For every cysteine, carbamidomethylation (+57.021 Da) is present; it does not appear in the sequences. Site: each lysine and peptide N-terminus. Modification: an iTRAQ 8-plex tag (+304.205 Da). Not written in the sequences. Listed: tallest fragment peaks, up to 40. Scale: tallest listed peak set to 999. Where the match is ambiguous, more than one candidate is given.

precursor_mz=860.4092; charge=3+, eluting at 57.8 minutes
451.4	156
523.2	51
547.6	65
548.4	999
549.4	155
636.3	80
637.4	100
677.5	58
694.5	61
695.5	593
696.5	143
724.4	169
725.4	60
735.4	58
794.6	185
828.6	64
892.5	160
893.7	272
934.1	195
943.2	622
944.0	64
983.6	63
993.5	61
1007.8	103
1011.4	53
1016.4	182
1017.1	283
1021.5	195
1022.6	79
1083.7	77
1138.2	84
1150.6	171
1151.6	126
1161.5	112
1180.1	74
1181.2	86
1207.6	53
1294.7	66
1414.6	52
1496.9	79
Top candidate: W[Dioxidation]NSPAEEGSSDCEVFPK
Confidence in the match: highly likely
Modified residues: dioxidation on W1
Precursor mass error: -1.9 ppm
Explained intensity: 79%
Bond coverage: 13 of 16
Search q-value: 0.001
Precursor neutral mass: 2578.206 Da
Residues the ladder does not order: P4-A5, S10-D11, C12-E13
Identified fragments:
m/z 451.4: y1
m/z 523.2: b1
m/z 548.4: y2
m/z 549.4: y2 M+1
m/z 637.4: b2
m/z 677.5: y3-H2O
m/z 695.5: y3
m/z 696.5: y3 M+1
m/z 724.4: b3
m/z 725.4: b3 M+1
m/z 794.6: y4
m/z 892.5: b5
m/z 893.7: b13++
m/z 934.1: b14-H2O++
m/z 943.2: b14++
m/z 993.5: a6
m/z 1016.4: b15++
m/z 1021.5: b6
m/z 1022.6: b6 M+1
m/z 1083.7: y6
m/z 1150.6: b7
m/z 1151.6: b7 M+1
m/z 1207.6: b8
m/z 1294.7: b9
m/z 1496.9: b11

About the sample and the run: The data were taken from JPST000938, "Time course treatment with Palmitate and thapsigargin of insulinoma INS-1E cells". Sample organism: Rattus rattus. Sample details: material: INS-1E insulinoma cells; strain: INS-1E. Protein digestion was performed with trypsin. These are CID spectra acquired on LTQ Orbitrap Velos. Expect fragment mass errors of up to 0.5 m/z.